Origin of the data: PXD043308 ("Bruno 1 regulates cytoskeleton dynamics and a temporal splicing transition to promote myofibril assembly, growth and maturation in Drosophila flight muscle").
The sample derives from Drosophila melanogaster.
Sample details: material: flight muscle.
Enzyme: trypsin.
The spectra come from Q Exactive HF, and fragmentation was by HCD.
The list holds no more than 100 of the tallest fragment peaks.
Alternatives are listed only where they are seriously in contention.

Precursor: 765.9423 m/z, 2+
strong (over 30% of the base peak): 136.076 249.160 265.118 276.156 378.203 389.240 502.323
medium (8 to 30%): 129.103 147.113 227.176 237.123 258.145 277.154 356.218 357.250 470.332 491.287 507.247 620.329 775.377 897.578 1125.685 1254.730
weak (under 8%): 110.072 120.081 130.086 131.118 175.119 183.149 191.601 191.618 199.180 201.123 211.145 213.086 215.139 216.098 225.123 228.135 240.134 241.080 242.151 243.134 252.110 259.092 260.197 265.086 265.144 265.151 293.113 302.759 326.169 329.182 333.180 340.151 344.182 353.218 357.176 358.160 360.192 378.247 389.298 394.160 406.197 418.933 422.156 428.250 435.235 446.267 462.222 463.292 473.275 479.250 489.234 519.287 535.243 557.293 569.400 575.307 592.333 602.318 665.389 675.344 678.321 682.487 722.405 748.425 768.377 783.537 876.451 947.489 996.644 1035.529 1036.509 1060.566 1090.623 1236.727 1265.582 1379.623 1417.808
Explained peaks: 147.113 -> y1; 260.197 -> y2; 357.250 -> y3; 470.332 -> y4; 569.400 -> y5; 682.487 -> y6; 783.537 -> y7; 897.578 -> y8; 996.644 -> y9; 1125.685 -> y10; 1254.730 -> y11; 1417.808 -> y12; 277.154 -> b2; 406.197 -> b3; 535.243 -> b4; 129.103 -> y1-H2O; 130.086 -> y1-NH3; 1236.727 -> y11-H2O; 249.160 -> a2; 378.203 -> a3; 507.247 -> a4; 329.182 -> int(NTL); 340.151 -> int(EEV-H2O); 358.160 -> int(EEV); 422.156 -> int(YEE); 428.250 -> int(VNTL); 136.076 -> Imm-Y
Interpretation: LYEEVNTLVLPIK
Probability correct: 0.99
Formula: C72H119N15O21; Monoisotopic mass: 1529.8705 Da; Matched intensity: 43%; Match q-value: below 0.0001; Neutral mass: 1529.870 Da
Looks chimeric with: LQLGGYFHNDDFIPNEPYR/3 at m/z 765.70, with 175.119 -> y1; 242.151 -> b2; 435.235 -> y3; 678.321 -> y5; 775.377 -> y6; 1035.529 -> y8; 1265.582 -> y10; 1379.623 -> y11